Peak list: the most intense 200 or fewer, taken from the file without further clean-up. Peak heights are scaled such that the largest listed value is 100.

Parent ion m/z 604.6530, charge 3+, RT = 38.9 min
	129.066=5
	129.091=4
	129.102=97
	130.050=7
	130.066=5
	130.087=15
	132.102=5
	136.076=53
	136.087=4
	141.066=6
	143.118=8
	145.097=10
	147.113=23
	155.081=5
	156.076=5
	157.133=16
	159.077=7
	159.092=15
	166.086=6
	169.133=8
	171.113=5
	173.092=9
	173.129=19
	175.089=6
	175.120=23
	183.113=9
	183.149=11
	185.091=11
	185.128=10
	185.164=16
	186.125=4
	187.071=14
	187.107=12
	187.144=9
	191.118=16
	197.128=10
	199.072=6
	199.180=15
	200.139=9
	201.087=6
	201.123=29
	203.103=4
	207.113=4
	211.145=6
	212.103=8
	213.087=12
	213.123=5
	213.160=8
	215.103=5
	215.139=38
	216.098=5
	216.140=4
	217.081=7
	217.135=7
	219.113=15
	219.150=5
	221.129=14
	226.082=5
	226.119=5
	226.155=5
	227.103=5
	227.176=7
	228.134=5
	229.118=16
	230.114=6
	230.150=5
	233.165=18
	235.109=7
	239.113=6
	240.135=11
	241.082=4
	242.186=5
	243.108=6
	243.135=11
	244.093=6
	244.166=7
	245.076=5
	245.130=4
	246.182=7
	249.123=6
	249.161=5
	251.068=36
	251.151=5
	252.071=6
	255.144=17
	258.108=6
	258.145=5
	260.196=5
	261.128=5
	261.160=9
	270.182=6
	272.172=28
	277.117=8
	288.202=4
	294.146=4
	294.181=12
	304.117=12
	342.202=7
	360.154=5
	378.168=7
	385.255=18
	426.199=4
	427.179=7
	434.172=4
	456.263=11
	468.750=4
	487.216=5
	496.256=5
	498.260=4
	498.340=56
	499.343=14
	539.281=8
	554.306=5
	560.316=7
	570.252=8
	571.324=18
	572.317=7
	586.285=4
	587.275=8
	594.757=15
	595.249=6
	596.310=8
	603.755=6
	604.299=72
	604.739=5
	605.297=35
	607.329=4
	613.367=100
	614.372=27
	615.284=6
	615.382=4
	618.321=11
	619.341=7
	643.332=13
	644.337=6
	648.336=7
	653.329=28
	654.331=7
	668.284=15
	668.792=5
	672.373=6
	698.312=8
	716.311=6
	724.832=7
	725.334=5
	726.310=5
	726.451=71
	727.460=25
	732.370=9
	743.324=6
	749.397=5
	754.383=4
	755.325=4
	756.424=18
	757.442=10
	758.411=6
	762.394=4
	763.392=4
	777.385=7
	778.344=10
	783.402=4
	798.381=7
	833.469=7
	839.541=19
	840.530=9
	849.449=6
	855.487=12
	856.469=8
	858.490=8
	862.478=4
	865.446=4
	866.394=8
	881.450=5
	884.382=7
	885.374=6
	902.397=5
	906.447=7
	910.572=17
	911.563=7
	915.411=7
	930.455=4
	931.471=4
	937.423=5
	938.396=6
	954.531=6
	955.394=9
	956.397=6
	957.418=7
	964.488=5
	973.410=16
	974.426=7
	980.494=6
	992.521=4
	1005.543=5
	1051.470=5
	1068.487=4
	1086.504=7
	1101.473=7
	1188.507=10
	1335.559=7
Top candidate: ETKNDQGEALLDILPR [0.99]
Mods: none; Calculated monoisotopic mass: 1810.9425 Da; Mass error: -2.9 ppm; Share of listed intensity explained: 23%; Bonds covered: 8 of 15; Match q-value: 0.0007; Observed mass: 1810.937 Da
Fragment annotation: 175.12 (y1), 272.17 (y2), 385.26 (y3), 498.34 (y4), 613.37 (y5), 726.45 (y6), 839.54 (y7), 910.57 (y8), 487.22 (b9^2), 1086.50 (b10), 255.14 (y2-NH3), 213.09 (b2-H2O), 570.25 (b5-H2O), 698.31 (b6-H2O), 755.33 (b7-H2O), 378.17 (b7-H2O^2), 884.38 (b8-H2O), 1068.49 (b10-H2O), 203.10 (a2), 258.11 (internal-GEA), 342.20 (internal-LLD), 499.34 (y4 13C), 614.37 (y5 13C), 727.46 (y6 13C)

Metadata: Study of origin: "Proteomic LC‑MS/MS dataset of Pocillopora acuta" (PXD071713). Origin (species): Pocillopora acuta. Sample conditions: material: whole larvae (pool of 10); time: planula larva. Enzyme: trypsin. Acquisition: HCD on Q Exactive HF.